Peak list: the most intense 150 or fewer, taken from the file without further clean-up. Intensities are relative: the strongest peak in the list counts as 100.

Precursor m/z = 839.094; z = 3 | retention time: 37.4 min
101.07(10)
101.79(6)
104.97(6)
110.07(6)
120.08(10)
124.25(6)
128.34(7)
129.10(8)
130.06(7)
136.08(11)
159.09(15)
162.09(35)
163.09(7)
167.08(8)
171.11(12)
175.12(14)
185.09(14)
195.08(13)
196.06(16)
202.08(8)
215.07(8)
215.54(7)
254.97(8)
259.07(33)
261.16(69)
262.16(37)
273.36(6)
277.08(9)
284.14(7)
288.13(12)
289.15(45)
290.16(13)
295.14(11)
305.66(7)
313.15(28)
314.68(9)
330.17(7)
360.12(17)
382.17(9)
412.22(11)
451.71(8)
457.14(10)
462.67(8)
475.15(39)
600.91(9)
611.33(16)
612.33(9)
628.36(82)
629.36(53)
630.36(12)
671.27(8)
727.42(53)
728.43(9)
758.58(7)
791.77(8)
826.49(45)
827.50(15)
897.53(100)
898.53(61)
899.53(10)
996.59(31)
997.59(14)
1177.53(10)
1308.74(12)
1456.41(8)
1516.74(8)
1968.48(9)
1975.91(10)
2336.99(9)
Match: EM[Oxidation]TDITWLNSPSQVAVVPWGLR
Confidence in the match: 0.90
Formula: C113H175N29O34S
Monoisotopic mass: 2514.2577 Da
Explained intensity: 63%
Bond coverage: 8 of 21
Protein: Klotho (KL, Q9UEF7)
Position in protein: 832-853
Species: Homo sapiens
Stretches of unproven order: E1-M2, T3-S10, P11-Q13, P18-L21
Ion assignments:
m/z 175.12: y1 +R
m/z 628.36: y5
m/z 314.68: y5++
m/z 727.42: y6 +V
m/z 826.49: y7 +V
m/z 897.53: y8 +A
m/z 996.59: y9 +V
m/z 1308.74: y12 +PSQ
m/z 277.08: b2 +EM[Oxidation]
m/z 611.33: y5-NH3
m/z 259.07: b2-H2O
m/z 360.12: b3-H2O
m/z 475.15: b4-H2O
m/z 167.08: int(SP-H2O)
m/z 171.11: int(VA)
m/z 185.09: int(SP)
m/z 202.08: int(NS)
m/z 284.14: int(PW)
m/z 288.13: int(TW)
m/z 295.14: int(PSQ-H2O)
m/z 313.15: int(PSQ)
m/z 330.17: int(TDI)
m/z 412.22: int(LNSP)
m/z 101.07: immonium Q
m/z 159.09: immonium W
m/z 612.33: y5-NH3 13C
m/z 629.36: y5 13C
m/z 630.36: y5 13C2
m/z 728.43: y6 13C
m/z 827.50: y7 13C
m/z 898.53: y8 13C
m/z 899.53: y8 13C2
m/z 997.59: y9 13C

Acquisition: Sample from Homo sapiens. Recorded for this sample: method: PRM, Q Exactive, gel band 75-150 kDa; material: recombinant human full-length alpha-Klotho protein (control). Method used for fragmentation: HCD.